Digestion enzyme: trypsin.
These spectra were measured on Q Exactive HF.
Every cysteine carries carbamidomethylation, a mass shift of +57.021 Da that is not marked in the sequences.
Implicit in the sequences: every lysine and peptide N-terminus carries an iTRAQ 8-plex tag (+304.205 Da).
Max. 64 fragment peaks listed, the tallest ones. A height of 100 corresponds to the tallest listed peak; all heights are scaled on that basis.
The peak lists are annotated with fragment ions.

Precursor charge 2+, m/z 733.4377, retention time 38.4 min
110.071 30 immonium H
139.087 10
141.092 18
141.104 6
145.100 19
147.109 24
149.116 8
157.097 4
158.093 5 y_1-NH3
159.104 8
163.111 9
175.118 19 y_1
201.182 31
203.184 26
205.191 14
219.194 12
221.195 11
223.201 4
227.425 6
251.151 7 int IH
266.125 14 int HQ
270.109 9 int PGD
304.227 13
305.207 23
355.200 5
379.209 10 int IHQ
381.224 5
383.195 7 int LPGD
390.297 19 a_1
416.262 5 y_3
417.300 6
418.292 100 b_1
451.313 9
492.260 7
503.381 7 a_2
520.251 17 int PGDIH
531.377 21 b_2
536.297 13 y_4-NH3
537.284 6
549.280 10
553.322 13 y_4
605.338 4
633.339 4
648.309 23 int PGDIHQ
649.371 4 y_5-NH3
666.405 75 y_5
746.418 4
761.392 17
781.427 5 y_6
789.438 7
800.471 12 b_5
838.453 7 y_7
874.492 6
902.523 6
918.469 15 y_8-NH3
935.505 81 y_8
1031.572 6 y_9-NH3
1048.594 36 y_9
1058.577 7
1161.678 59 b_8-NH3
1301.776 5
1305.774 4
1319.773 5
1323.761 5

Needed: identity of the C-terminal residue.
Arginine (R).

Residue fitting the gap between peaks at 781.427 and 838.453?
Measured gap 57.026 versus residue mass 57.021: a match to glycine (G).

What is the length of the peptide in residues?
It has 10 residues.

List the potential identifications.
1. LLPGDIHQIR: 99%

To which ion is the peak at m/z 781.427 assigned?
The ion y_6 accounts for m/z 781.427: the last 6 residues (DIHQIR), charge 1+.